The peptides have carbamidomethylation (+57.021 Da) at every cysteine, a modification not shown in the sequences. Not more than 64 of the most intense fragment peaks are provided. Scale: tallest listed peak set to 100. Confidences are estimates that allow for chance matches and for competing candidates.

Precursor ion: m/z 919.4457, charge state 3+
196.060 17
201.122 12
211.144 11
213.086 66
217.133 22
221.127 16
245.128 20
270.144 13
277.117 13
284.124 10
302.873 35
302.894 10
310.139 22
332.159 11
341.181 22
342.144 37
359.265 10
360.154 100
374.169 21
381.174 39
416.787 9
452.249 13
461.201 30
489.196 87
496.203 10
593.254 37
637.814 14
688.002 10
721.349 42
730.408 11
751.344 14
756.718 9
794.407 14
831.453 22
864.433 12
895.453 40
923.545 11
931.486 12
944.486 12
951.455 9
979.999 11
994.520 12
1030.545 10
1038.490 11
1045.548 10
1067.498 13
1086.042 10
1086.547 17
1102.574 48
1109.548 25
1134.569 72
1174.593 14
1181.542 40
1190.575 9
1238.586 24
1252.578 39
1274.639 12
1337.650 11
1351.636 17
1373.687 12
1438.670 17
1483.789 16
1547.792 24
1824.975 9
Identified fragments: 359.265 (y3+), 794.407 (y7+), 895.453 (y8+), 994.520 (y9+), 1109.548 (y10+), 1238.586 (y11+), 1337.650 (y12+), 1547.792 (y14+), 944.486 (y17++), 979.999 (y18++), 1086.042 (y20++), 1134.569 (y21++), 213.086 (b2+), 360.154 (b3+), 489.196 (b4+), 730.408 (y7-CH4SO+), 831.453 (y8-CH4SO+), 1045.548 (y10-CH4SO+), 1174.593 (y11-CH4SO+), 1483.789 (y14-CH4SO+), 1102.574 (y21-CH4SO++), 1190.575 (y22-NH3++), 342.144 (b3-H2O+), 332.159 (a3+), 461.201 (a4+), 211.144 (PI internal), 217.133 (PF-CO internal), 245.128 (PF internal), 277.117 (FE internal), 284.124 (PDA internal), 310.139 (PPD internal), 341.181 (PDK internal), 374.169 (PFE internal), 381.174 (PPDA internal), 496.203 (PDAPD internal), 593.254 (PPDAPD internal), 1086.547 (y20++ iso1)
Best match: DPFEPPDAPDKPIVEDVTSNSM[Oxidation]LVK
How sure: 0.99
Next best: none close
Chemical formula: C121H190N28O43S | Bond coverage: 14 of 24
Another precursor seems to contribute: SISISVAGGGGGFGAAGGFGGR [z=2] - 201.122 (b2+), 1067.498 (y13+), 1181.542 (y15+), 1252.578 (y16+), 1351.636 (y17+), 1438.670 (y18+)

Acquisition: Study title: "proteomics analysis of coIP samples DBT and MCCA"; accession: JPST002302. Species: Mus musculus. Sample details: treatment: anti-DBT antibody pull-down. The proteins had been digested by trypsin. Note that the data were acquired on Q Exactive with HCD fragmentation.